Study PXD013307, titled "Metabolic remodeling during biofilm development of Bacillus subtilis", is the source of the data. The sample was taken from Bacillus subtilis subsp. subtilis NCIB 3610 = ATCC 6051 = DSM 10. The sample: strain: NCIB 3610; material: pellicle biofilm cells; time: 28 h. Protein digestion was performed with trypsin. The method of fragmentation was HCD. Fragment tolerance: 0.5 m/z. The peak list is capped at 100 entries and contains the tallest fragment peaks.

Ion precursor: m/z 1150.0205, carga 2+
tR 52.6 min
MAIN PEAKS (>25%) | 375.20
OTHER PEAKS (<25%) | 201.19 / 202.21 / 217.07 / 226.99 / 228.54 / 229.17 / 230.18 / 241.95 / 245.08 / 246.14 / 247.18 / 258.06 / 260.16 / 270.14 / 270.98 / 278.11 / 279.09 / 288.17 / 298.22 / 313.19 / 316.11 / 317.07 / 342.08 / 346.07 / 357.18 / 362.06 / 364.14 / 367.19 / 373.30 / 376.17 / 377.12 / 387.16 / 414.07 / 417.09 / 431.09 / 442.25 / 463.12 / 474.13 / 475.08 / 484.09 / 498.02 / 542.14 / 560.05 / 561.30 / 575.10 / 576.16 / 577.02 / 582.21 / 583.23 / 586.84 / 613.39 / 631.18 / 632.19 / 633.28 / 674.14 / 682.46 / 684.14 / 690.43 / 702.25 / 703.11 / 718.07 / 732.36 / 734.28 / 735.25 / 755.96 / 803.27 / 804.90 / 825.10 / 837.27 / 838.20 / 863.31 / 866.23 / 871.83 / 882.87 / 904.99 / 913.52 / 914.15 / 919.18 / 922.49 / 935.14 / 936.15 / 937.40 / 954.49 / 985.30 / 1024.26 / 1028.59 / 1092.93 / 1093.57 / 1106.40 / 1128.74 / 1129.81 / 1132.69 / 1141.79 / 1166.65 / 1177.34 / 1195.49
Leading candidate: DEADEAATSAMRDVFDTVPMK
How sure: 0.99
Modifications: none
Formula: C95H151N25O37S2
Precursor mass error: +5.2 ppm
Share of listed intensity explained: 60%
Backbone bonds with an ion: 12 of 20
Source protein: Fructose-1,6-bisphosphatase class 2 (glpX, Q03224)
Protein positions: 30-50
Species: Bacillus subtilis
Observed mass: 2298.026 Da
Residues the ladder does not order: T8-F15, M20-K21
Peak annotations: y(2) (278.11); y(3) (375.20); y(4) (474.13); y(5) (575.10); y(6) (690.43); y(17)²⁺ (935.14); y(20)²⁺ (1092.93); b(2) (245.08); b(3) (316.11); b(4) (431.09); b(5) (560.05); b(6) (631.18); b(7) (702.25); y(3)-H2O (357.18); a(2) (217.07); parent-NH3²⁺ (1141.79); y(3) 13C (376.17); y(5) 13C (576.16); b(6) 13C (632.19); b(7) 13C (703.11)